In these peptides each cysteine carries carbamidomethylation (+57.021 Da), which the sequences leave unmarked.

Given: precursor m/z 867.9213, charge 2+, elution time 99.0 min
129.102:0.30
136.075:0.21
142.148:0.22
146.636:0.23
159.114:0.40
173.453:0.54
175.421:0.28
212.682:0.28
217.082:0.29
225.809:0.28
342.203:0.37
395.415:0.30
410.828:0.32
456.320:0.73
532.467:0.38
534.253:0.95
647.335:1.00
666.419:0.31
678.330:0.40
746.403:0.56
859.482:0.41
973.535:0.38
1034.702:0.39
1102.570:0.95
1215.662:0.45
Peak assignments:
y5: 534.25
y6 +I: 647.34
y7 +V: 746.40
y8 +L: 859.48
y9 +N: 973.54
y10 +E: 1102.57
y11 +L: 1215.66
y1-H2O: 129.10
Peptide candidates: {"SGTNCLENLVISNGEK": "90%"}
Chemical formula: C70H119N21O28S; Theoretical neutral mass: 1733.8254 Da; Cleavages seen: 7 of 15; Species: Homo sapiens; Order taken from the database: S1-C5, S12-K16

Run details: In terms of species, the sample is from Homo sapiens. The sample: strain: HEK293T; material: cells; genotype: 3x-FLAG empty vector; treatment: anti-FLAG pull-down; extract: anti-FLAG immunoprecipitation. Peptides were produced with trypsin as the protease. Run on Orbitrap Fusion, fragmented with HCD.